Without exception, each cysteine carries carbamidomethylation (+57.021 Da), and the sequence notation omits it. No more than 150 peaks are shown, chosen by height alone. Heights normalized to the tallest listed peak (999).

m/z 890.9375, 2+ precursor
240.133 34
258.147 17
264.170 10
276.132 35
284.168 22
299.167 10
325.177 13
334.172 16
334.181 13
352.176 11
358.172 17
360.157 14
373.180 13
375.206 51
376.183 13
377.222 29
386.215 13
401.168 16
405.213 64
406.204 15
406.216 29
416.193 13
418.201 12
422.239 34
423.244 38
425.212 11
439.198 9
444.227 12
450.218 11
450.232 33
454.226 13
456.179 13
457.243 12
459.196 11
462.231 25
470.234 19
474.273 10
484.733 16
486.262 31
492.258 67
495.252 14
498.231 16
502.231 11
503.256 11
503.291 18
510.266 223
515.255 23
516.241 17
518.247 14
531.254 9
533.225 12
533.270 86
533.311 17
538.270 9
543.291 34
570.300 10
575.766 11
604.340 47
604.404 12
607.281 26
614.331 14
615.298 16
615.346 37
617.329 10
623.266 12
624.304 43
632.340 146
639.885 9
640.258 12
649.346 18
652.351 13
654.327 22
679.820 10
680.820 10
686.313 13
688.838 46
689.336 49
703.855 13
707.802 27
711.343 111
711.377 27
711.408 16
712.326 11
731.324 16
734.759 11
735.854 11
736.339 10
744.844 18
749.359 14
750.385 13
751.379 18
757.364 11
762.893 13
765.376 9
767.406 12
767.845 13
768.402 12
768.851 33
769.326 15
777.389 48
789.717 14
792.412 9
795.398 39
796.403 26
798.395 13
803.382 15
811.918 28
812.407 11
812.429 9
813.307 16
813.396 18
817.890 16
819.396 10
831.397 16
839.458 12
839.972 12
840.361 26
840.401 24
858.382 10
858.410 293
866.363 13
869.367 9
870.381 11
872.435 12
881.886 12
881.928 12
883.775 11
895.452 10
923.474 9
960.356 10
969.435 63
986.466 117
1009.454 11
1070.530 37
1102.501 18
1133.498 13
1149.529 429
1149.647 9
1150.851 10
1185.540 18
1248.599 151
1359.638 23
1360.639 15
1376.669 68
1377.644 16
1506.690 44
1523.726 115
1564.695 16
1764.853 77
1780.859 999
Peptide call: ASVFQVYQFSNPEHK
Match probability: 99%
Order not shown by the fragments: A1-V3, P12-E13
Ion assignments: 240.133 b3-H2O | 258.147 b3 | 276.132 int. FQ | 284.168 y2 | 405.213 b4 | 406.216 b4 iso1 | 439.198 int. YQF | 462.231 int. SVFQ | 474.273 int. VFQV | 484.733 y8-H2O(2+) | 492.258 y4-H2O | 510.266 y4 | 515.255 b5-H2O | 516.241 b5-NH3 | 533.270 b5 | 607.281 y5-NH3 | 614.331 b6-H2O | 624.304 y5 | 632.340 b6 | 679.820 y11-H2O(2+) | 688.838 y11(2+) | 689.336 y11(2+) iso1 | 711.343 y6 | 767.406 a7 | 768.402 a7 iso1 | 777.389 b7-H2O | 795.398 b7 | 796.403 b7 iso1 | 803.382 y13-NH3(2+) | 817.890 b14(2+) | 840.401 y7-H2O | 858.410 y7 | 881.928 parent-H2O(2+) | 923.474 b8 | 969.435 y8-NH3 | 986.466 y8 | 1070.530 b9 | 1149.529 y9 | 1248.599 y10 | 1359.638 y11-NH3 | 1360.639 y11-NH3 iso1 | 1376.669 y11 | 1506.690 y12-NH3 | 1523.726 y12 | 1780.859 parent

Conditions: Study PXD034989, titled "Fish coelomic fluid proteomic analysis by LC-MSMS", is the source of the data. Digestion: trypsin. The spectra were recorded on timsTOF Pro.